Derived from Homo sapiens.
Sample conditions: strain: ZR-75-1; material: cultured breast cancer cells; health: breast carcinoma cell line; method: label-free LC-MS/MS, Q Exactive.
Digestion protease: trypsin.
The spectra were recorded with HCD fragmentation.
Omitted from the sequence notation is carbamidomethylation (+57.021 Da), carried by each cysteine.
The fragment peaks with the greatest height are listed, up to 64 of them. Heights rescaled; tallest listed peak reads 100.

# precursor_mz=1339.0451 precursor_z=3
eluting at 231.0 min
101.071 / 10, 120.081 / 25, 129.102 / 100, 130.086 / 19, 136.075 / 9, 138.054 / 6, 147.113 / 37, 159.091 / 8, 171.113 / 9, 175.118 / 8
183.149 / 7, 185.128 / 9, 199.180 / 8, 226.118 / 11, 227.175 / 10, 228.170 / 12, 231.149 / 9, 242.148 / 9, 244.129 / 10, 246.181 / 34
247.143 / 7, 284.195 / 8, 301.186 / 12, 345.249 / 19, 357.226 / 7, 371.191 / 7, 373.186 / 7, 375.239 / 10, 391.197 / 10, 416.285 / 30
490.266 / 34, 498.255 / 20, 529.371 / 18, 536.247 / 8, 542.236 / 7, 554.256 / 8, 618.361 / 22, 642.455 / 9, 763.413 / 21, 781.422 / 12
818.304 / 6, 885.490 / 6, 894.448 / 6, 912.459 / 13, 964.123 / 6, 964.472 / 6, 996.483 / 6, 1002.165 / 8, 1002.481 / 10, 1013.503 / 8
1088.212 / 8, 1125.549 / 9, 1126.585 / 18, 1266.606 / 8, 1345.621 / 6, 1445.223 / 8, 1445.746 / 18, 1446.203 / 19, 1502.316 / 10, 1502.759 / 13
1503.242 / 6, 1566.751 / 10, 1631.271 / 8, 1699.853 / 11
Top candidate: KVFDKYMTISGFQIEETIDRETSGNLEQLLLAVVK (0.90)
Modified residues: none | Calculated mass: 4014.1024 Da | Precursor error: +2.8 ppm | Intensity explained: 71% | Protein match: Annexin A5 (ANXA5, P08758) | Residues: 208-242 | Residues the ladder does not order: K1-V2, S10-E15, E16-E27, Q28-L29
Fragment matches: immonium Q at 101.071 | immonium F at 120.081 | y1-18 at 129.102 | y1-17 at 130.086 | immonium Y at 136.075 | y1 at 147.113 | int. AV at 171.113 | int. LA at 185.128 | int. LL-28 at 199.180 | int. LL at 227.175 | b2 at 228.170 | int. QI at 242.148 | int. DK at 244.129 | y2 at 246.181 | int. VF at 247.143 | int. LAV at 284.195 | y3 at 345.249 | b3-18 at 357.226 | int. QIE at 371.191 | b3 at 375.239 | int. FDK at 391.197 | y4 at 416.285 | b4 at 490.266 | b8-18^2+ at 498.255 | y5 at 529.371 | int. FDKY at 554.256 | b5 at 618.361 | y6 at 642.455 | b6-18 at 763.413 | b6 at 781.422 | b15^2+ at 894.448 | b7 at 912.459 | b8-17 at 996.483 | b8 at 1013.503 | b9 at 1126.585 | b27^2+ at 1566.751